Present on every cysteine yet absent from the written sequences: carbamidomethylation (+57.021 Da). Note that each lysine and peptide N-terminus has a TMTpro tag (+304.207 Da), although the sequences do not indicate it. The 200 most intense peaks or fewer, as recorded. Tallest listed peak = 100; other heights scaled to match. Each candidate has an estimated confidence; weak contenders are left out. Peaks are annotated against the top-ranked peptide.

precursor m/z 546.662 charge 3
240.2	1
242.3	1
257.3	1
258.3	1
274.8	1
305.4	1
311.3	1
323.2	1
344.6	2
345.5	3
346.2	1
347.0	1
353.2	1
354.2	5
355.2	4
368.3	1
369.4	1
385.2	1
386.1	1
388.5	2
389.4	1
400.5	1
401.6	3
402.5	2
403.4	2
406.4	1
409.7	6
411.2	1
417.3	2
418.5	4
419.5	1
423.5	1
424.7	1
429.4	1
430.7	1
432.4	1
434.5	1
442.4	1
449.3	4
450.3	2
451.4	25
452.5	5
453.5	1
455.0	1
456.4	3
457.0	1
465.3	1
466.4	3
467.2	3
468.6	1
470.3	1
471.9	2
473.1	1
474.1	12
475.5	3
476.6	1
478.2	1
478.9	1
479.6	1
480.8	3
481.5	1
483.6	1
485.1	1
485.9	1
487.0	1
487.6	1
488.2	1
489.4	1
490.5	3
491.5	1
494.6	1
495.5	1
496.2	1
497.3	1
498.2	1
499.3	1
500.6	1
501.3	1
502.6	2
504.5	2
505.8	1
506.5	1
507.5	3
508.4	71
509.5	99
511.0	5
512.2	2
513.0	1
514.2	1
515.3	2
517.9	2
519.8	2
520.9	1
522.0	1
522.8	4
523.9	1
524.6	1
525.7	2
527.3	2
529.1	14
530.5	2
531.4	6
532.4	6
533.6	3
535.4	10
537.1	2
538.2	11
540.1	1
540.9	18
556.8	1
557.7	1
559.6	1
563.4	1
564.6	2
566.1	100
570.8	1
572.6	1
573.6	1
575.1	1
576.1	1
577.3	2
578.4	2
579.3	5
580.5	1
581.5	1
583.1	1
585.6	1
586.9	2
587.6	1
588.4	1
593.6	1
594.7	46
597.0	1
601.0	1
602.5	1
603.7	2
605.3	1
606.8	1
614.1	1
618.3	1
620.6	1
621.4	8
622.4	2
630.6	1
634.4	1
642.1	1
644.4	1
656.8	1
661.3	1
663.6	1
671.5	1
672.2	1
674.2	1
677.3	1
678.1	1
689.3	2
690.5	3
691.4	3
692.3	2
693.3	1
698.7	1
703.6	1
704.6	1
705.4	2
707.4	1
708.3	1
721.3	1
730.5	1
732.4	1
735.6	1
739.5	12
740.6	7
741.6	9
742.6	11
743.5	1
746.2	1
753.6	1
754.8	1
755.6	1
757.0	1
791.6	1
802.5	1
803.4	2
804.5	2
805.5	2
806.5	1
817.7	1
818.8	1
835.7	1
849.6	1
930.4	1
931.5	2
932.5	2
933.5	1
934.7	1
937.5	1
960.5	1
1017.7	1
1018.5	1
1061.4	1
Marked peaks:
b8^2: 566.1
b7^2: 509.5
y2: 508.4
b9^2: 594.7
y1: 451.4
precursor-H2O^3: 540.9
b6^2: 474.1
y3: 621.4
y1 13C: 452.5
y6^2: 475.5
y3 13C: 622.4
ID: AEALQEALGK, 99%
PTMs: only the fixed ones | Chemical formula: C60[13C]14H126N14[15N]4O22 | Cleavages seen: 5 of 9 | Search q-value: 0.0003 | Source protein: Centrosome-associated protein CEP250 (CEP250, Q9BV73) | Order not fixed by the main ion series: A1-L4, Q5-E6

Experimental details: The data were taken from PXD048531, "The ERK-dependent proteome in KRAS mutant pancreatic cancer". Sample organism: Homo sapiens. Urea lysis, reduction/alkylation, LysC/trypsin digestion, TMTpro 16-plex labelling, high-pH RP fractionation (24 proteome fractions; Fe-NTA then TiO2 phosphoenrichment), nanoLC C18 120 min on Orbitrap Fusion Lumos, SPS-MS3 for proteome, HCD MS2 for phosphoproteome. Experimental condition: material: cultured cells; health: pancreatic ductal adenocarcinoma (KRAS mutant); extract: total peptides (global proteome); multiplexed conditions: SCH772984 1 uM vs vehicle (DMSO), 1 h and 24 h; fraction: 8. The protease here was trypsin. MS instrument: Orbitrap Fusion Lumos | fragmentation: CID. The fragment scans are low resolution (about ±0.5 m/z).